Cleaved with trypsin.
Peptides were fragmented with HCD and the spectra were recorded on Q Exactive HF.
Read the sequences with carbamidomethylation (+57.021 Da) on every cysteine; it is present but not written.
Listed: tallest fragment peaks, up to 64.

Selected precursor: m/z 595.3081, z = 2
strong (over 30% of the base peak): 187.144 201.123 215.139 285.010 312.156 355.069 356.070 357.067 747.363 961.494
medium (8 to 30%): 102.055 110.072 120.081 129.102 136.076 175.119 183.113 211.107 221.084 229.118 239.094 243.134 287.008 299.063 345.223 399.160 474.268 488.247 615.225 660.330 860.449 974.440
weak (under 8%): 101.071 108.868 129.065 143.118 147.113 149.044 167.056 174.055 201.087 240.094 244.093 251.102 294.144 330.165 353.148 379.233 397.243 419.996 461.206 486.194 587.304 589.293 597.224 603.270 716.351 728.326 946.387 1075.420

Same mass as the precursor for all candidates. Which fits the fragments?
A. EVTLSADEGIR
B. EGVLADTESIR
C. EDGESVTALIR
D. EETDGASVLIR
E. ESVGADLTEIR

A, which is EVTLSADEGIR.

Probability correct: 99%
Fragment annotation: 747.363 is y7 | 201.123 is a2 | 961.494 is y9 | 312.156 is b3-H2O | 229.118 is b2 | 660.330 is y6 | 860.449 is y8 | 474.268 is y4 | 175.119 is y1 | 102.055 is a1 | 345.223 is y3 | 211.107 is b2-H2O | 589.293 is y5 | 330.165 is b3 | 716.351 is b7